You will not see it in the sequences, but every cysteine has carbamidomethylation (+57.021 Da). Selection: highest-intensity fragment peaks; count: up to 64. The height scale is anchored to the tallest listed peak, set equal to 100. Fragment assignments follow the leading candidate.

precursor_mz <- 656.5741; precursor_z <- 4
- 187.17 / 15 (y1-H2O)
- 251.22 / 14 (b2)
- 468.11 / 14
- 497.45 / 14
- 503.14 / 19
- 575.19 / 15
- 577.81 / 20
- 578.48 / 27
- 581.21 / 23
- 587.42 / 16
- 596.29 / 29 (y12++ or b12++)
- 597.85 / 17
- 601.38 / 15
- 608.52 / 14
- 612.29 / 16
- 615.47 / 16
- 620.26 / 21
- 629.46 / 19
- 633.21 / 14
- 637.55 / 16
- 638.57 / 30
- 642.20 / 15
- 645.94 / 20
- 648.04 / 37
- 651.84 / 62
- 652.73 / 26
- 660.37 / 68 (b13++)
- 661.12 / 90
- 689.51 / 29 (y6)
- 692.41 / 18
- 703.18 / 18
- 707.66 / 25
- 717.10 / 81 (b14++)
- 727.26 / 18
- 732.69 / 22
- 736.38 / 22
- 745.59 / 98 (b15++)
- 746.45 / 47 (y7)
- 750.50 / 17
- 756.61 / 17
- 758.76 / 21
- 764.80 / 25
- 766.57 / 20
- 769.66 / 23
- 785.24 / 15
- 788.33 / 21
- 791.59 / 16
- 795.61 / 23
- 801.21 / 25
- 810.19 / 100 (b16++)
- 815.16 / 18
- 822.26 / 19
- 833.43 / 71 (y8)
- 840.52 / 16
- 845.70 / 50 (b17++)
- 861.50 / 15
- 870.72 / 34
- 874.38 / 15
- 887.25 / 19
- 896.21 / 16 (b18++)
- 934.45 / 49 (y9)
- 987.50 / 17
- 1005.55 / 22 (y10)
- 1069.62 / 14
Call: HITKLGPGAEGEEIGEATSGGQNGKW
P(correct): 0.99
Modified residues: none
Calculated monoisotopic mass: 2622.2674 Da
Error: -0.0 ppm
Explained intensity: 39%
Cleavages seen: 9 of 25
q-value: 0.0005
Protein match: Calcium/calmodulin-dependent protein kinase type 1B (PNCK, A0A6J0TRE1)

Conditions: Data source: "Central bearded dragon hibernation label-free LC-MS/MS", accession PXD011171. The biological material was derived from Pogona vitticeps. Proteins were digested with trypsin. Tandem mass spectra were obtained on Orbitrap Fusion Lumos. The fragment scans are low resolution (about ±0.5 m/z).